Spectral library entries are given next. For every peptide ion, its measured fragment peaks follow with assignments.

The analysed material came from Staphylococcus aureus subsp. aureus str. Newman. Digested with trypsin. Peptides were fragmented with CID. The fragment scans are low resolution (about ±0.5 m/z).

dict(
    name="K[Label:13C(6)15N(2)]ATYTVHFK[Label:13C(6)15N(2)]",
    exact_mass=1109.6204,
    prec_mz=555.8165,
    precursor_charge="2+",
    mz=[974.6,956.6,903.6,885.5,884.4,883.4,812.5,809.5,802.5,755.4,653.4,608.3,594.4,547.4,546.6,543.7,540.5,539.3,538.4,537.5,535.9,533.9,533.2,532.2,528.5,527.5,526.5,525.6,524.5,523.6,522.4,521.3,520.3,519.2,518.0,514.5,511.2,510.1,507.9,505.1,502.5,500.0,498.9,496.4,495.5,491.4,490.5,487.9,482.7,478.6,473.4,470.2,457.3,452.4,447.2,442.4,440.3,434.2,433.4,426.3,424.5,405.4,386.2,381.3],
    y=[12,4,7,4,3,4,4,5,3,3,3,3,3,12,100,8,6,6,26,32,3,7,10,3,5,4,3,3,9,19,3,5,5,5,3,3,6,4,5,3,4,3,7,3,3,4,5,4,2,3,3,4,6,3,4,6,5,4,7,4,3,3,3,3],
    assignment=["y8","","y7","y7-H2O","","","","b7","y6","","","","","","precursor-H2O++","","","","","","","","","","","","","","","","","","","","","","","","","","","","","","","","","","","","","","","","","","","","","","","","",""]
)
ID confidence: high

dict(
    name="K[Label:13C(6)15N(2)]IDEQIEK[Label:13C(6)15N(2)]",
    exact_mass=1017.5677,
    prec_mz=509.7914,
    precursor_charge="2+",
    mz=[883.7,882.6,881.9,865.7,864.6,846.6,770.5,769.5,768.5,736.6,735.5,678.3,664.2,654.5,643.7,616.7,615.5,609.7,604.4,553.1,525.3,502.7,501.8,500.8,499.4,498.6,497.5,494.4,493.4,492.4,491.4,488.8,487.4,486.4,483.2,482.2,478.5,476.6,475.4,474.4,463.6,452.5,446.5,438.1,418.1,397.3,395.0,379.4,365.3,347.3,326.3,325.3,284.2,266.1,265.2,250.2,248.2,242.2,227.1,221.2,204.2,199.2,185.1,167.1],
    y=[5,38,3,2,13,4,4,42,3,2,7,5,3,12,5,2,2,9,2,5,5,2,3,100,2,2,7,3,2,30,19,2,5,2,2,3,3,3,6,7,2,22,3,3,2,3,2,2,5,2,2,6,8,16,3,2,3,2,9,3,2,5,10,3],
    assignment=["y7 iso1","y7","","b7 iso1","b7","b7-H2O","y6 iso1","y6","","b6 iso1","b6","","","y5","","","","","b5-H2O","","y4","","","precursor-H2O++","","","","b4","","","","","","","","","","","","","","","","","","y3","","y3-H2O","b3","b3-H2O","","","y2","","","b2","","","","","","","",""]
)
ID confidence: very high

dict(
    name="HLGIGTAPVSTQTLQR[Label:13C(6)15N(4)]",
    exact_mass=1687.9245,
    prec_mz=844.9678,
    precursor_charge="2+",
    mz=[1562.1,1553.0,1552.1,1505.1,1440.0,1438.9,1422.0,1421.0,1382.9,1381.9,1269.8,1268.8,1264.9,1251.9,1250.8,1212.8,1211.8,1193.7,1162.9,1111.8,1110.8,1040.7,1039.7,1039.0,1021.9,837.1,836.2,828.2,827.4,822.9,819.1,818.4,814.4,800.6,776.8,767.8,756.5,720.2,711.3,655.4,651.4,650.5,633.5,632.5,622.5,614.5,606.5,588.5,579.5,561.5,551.4,537.4,527.5,520.7,498.8,495.3,478.4,422.3,421.3,393.4,382.3,308.2,290.2,251.1],
    y=[3,3,2,2,25,51,5,8,6,10,25,40,2,5,3,5,12,2,2,8,22,38,100,4,2,2,56,10,29,4,4,5,2,2,7,4,5,4,2,3,7,29,4,17,6,2,3,2,4,3,2,3,2,2,2,3,4,2,8,4,2,5,7,10],
    assignment=["","y15 iso1","y15","","y14 iso1","y14","y14-H2O iso1","y14-H2O","y13 iso1","y13","y12 iso1","y12","","y12-NH3","y12-H2O","y11 iso1","y11","","","y10 iso1","y10","y9 iso1","y9","","","","precursor-H2O++","","","","","","","","y15++","","y6","y14++","","y5","b7 iso1","b7","","b7-H2O","a7","","y11++","","b6","b6-H2O","a6","","y4","y9++","","","b5","b4 iso1","b4","a4","","b3","b3-H2O","b2"]
)
ID confidence: very high